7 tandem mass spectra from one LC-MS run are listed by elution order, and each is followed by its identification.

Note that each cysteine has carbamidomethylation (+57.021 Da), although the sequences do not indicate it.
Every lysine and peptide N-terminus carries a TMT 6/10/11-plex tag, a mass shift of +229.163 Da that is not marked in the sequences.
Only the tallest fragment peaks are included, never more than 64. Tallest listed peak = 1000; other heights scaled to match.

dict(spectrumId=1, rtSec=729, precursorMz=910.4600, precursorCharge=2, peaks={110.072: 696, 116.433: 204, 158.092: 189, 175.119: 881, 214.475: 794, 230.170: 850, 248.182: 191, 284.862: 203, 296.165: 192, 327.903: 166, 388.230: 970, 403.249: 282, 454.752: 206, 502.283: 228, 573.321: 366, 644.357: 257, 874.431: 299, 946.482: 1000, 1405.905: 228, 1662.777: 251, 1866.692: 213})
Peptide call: GGSAAATSNPHHDNVR (highly likely)
Matched intensity: 69%
Peaks accounted for: 175.119 is y1 +R; 388.230 is y3 +NV; 874.431 is y7; 502.283 is b4; 573.321 is b5 +A; 644.357 is b6 +A; 946.482 is b9 +TSN; 158.092 is y1-NH3; 403.249 is a3; 110.072 is imm(H); 230.170 is cleaved tag

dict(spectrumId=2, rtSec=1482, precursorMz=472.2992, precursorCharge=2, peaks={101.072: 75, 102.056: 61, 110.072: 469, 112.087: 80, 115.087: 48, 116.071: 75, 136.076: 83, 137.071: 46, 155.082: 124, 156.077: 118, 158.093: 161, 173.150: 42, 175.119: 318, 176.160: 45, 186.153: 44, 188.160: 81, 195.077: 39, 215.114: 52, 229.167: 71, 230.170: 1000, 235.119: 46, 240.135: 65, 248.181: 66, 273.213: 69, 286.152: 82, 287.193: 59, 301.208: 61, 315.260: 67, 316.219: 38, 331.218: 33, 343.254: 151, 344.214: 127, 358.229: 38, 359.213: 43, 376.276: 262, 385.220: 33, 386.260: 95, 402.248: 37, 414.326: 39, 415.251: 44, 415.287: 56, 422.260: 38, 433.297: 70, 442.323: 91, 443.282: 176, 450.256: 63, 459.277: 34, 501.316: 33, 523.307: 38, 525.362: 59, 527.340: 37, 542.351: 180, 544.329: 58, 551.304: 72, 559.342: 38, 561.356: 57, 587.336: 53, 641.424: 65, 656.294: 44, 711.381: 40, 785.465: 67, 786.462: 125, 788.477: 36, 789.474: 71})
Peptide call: NVVVAGR (almost certain)
Matched intensity: 40%
Peaks accounted for: 175.119 is y1 +R; 402.248 is y4 +VAG; 501.316 is y5 +V; 344.214 is b1 +N; 443.282 is b2 +V; 542.351 is b3 +V; 641.424 is b4 +V; 158.093 is y1-NH3; 215.114 is y2-NH3; 286.152 is y3-NH3; 385.220 is y4-NH3; 316.219 is a1; 415.287 is a2; 112.087 is imm(R-NH3); 230.170 is cleaved tag

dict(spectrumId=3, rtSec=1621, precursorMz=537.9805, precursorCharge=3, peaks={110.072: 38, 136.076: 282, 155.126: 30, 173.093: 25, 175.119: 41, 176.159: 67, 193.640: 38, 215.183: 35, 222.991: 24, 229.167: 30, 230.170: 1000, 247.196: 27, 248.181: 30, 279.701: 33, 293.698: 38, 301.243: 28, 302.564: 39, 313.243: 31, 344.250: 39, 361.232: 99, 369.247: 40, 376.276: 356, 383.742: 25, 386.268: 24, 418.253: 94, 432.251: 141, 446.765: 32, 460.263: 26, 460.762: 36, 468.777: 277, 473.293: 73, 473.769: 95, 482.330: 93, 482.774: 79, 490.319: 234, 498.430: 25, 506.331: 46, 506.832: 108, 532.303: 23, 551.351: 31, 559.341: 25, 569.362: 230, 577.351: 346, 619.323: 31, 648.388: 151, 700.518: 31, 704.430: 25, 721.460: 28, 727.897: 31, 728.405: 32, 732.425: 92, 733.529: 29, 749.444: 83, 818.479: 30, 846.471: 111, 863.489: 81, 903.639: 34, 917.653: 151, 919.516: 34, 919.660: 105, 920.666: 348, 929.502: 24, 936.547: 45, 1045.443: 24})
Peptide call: RLSYNTASNK (almost certain)
Matched intensity: 59%
Peaks accounted for: 376.276 is y1 +K; 490.319 is y2 +N; 577.351 is y3 +S; 648.388 is y4 +A; 386.268 is b1 +R; 193.640 is b1++; 293.698 is b3++ +LS; 863.489 is b5 +YN; 432.251 is b5++; 482.774 is b6++ +T; 473.293 is y2-NH3; 559.341 is y3-H2O; 482.330 is b2-NH3; 569.362 is b3-NH3; 732.425 is b4-NH3; 846.471 is b5-NH3; 473.769 is b6-H2O++; 532.303 is prec-NH3+++; 173.093 is TA internal; 136.076 is imm(Y); 230.170 is cleaved tag

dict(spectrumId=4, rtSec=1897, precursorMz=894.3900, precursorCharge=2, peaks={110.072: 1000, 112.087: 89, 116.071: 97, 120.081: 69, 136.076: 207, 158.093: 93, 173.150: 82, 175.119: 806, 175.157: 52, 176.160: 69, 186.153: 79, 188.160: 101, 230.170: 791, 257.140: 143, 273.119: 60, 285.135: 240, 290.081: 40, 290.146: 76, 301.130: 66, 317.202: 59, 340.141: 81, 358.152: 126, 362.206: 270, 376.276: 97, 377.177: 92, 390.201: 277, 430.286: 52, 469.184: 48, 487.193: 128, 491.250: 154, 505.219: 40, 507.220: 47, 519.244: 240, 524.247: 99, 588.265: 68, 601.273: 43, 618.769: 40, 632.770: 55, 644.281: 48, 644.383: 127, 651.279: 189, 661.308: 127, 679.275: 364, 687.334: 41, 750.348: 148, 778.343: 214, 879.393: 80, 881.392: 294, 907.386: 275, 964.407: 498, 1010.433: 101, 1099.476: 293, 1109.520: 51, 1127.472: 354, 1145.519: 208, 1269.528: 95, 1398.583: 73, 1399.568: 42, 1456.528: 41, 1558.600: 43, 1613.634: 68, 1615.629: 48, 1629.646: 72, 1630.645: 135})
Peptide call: CECVEGYHFSDR (almost certain)
Matched intensity: 82%
Peaks accounted for: 175.119 is y1 +R; 290.146 is y2 +D; 377.177 is y3 +S; 524.247 is y4 +F; 661.308 is y5 +H; 881.392 is y7 +GY; 1010.433 is y8 +E; 1269.528 is y10 +CV; 1398.583 is y11 +E; 390.201 is b1 +C; 519.244 is b2 +E; 679.275 is b3 +C; 778.343 is b4 +V; 907.386 is b5 +E; 964.407 is b6 +G; 1127.472 is b7 +Y; 632.770 is b8++ +H; 158.093 is y1-NH3; 273.119 is y2-NH3; 507.220 is y4-NH3; 644.281 is y5-NH3; 362.206 is a1; 491.250 is a2; 651.279 is a3; 750.348 is a4; 879.393 is a5; 1099.476 is a7; 257.140 is HF-CO internal; 285.135 is HF internal; 290.081 is EC internal; 301.130 is YH internal; 358.152 is GYH internal; 487.193 is EGYH internal; 505.219 is GYHF internal; 110.072 is imm(H); 112.087 is imm(R-NH3); 120.081 is imm(F); 136.076 is imm(Y); 230.170 is cleaved tag

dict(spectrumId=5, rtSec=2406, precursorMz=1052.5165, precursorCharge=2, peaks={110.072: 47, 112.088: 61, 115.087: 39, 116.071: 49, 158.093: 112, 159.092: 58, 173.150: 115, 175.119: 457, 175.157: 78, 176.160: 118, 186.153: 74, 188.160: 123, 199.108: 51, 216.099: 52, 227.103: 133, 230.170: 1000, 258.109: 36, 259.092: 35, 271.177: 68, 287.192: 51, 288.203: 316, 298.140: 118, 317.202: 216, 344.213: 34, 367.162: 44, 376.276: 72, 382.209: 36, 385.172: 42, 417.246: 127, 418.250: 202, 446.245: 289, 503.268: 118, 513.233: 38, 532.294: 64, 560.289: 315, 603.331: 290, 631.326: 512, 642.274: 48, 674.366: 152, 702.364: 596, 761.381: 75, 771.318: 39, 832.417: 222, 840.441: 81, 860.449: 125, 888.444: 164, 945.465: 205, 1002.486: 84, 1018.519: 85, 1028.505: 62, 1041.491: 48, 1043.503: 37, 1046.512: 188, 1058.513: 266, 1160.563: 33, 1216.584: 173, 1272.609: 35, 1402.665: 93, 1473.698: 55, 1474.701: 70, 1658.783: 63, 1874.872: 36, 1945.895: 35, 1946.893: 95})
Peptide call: SEGGAAWGTPEASQEELR (almost certain)
Matched intensity: 85%
Peaks accounted for: 175.119 is y1 +R; 288.203 is y2 +L; 417.246 is y3 +E; 761.381 is y6 +SQE; 832.417 is y7 +A; 1058.513 is y9 +PE; 1216.584 is y11 +GT; 1402.665 is y12 +W; 1473.698 is y13 +A; 1658.783 is y16 +GGA; 317.202 is b1 +S; 446.245 is b2 +E; 503.268 is b3 +G; 560.289 is b4 +G; 631.326 is b5 +A; 702.364 is b6 +A; 888.444 is b7 +W; 945.465 is b8 +G; 1046.512 is b9 +T; 1272.609 is b11 +PE; 158.093 is y1-NH3; 271.177 is y2-NH3; 1041.491 is y9-NH3; 1028.505 is b9-H2O; 418.250 is a2; 532.294 is a4; 603.331 is a5; 674.366 is a6; 860.449 is a7; 1018.519 is a9; 1043.503 is prec-H2O++; 199.108 is TP internal; 216.099 is SQ internal; 227.103 is PE internal; 258.109 is QE internal; 259.092 is EE internal; 298.140 is PEA internal; 385.172 is GTPE internal; 513.233 is PEASQ internal; 642.274 is PEASQE internal; 112.088 is imm(R-NH3); 159.092 is imm(W); 230.170 is cleaved tag; 1474.701 is y13 M+1

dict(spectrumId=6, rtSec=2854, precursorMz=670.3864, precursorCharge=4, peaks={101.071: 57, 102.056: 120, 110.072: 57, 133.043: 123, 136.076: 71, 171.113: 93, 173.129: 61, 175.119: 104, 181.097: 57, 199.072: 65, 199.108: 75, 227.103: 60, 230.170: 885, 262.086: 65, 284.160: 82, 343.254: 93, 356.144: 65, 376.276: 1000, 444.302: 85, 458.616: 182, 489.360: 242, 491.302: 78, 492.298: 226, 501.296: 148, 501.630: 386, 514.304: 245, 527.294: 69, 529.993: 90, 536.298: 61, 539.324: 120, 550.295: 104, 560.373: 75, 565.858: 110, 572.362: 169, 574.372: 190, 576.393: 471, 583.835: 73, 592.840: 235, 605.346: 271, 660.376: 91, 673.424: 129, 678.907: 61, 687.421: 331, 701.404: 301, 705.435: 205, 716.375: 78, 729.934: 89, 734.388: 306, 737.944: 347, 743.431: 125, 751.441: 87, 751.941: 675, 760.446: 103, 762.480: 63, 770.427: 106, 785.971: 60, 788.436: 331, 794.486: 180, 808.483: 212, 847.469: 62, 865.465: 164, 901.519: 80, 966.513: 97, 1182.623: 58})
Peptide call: RYAGLKPEELPTCESLK (almost certain)
Matched intensity: 56%
Peaks accounted for: 376.276 is y1 +K; 489.360 is y2 +L; 576.393 is y3 +S; 705.435 is y4 +E; 865.465 is y5 +C; 966.513 is y6 +T; 574.372 is b6++; 687.421 is b8++ +PE; 458.616 is b8+++; 751.941 is b9++ +E; 501.630 is b9+++; 808.483 is b10++ +L; 539.324 is b10+++; 565.858 is b6-NH3++; 678.907 is b8-NH3++; 743.431 is b9-NH3++; 171.113 is GL internal; 181.097 is PT-H2O internal; 199.108 is PT internal; 227.103 is PE internal; 262.086 is TC internal; 356.144 is PEE internal; 102.056 is imm(E); 133.043 is imm(C(cam)); 136.076 is imm(Y); 230.170 is cleaved tag

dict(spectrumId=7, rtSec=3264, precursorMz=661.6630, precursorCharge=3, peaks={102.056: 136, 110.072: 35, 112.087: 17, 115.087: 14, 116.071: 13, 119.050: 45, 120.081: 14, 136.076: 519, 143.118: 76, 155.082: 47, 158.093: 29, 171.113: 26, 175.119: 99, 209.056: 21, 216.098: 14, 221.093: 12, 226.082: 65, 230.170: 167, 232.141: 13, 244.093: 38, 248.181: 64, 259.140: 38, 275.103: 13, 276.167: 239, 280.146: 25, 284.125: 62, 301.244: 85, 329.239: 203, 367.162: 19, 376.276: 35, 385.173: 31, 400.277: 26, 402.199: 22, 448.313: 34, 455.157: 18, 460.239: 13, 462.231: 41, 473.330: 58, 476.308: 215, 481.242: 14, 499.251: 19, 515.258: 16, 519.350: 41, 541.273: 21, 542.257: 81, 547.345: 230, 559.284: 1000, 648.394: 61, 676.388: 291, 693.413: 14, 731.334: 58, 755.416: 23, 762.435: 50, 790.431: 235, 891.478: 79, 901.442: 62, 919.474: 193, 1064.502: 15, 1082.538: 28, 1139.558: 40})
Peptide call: VFAENEYGIGDPGETR (almost certain)
Matched intensity: 90%
Peaks accounted for: 175.119 is y1 +R; 276.167 is y2 +T; 462.231 is y4 +GE; 559.284 is y5 +P; 280.146 is y5++; 731.334 is y7 +GD; 901.442 is y9 +GI; 1064.502 is y10 +Y; 329.239 is b1 +V; 476.308 is b2 +F; 547.345 is b3 +A; 676.388 is b4 +E; 790.431 is b5 +N; 919.474 is b6 +E; 1082.538 is b7 +Y; 1139.558 is b8 +G; 158.093 is y1-NH3; 259.140 is y2-NH3; 541.273 is y5-H2O; 542.257 is y5-NH3; 301.244 is a1; 448.313 is a2; 519.350 is a3; 648.394 is a4; 762.435 is a5; 891.478 is a6; 143.118 is GI-CO internal; 155.082 is PG internal; 171.113 is GI internal; 216.098 is EN-CO internal; 221.093 is YG internal; 226.082 is EN-H2O internal; 244.093 is EN internal; 284.125 is PGE internal; 385.173 is PGET internal; 102.056 is imm(E); 112.087 is imm(R-NH3); 120.081 is imm(F); 136.076 is imm(Y); 230.170 is cleaved tag

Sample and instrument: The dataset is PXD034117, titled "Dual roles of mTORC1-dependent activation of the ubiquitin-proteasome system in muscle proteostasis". Taxonomy: Mus musculus. Sample details: material: skeletal muscle. Cleaved with trypsin. These spectra were measured on Q Exactive HF.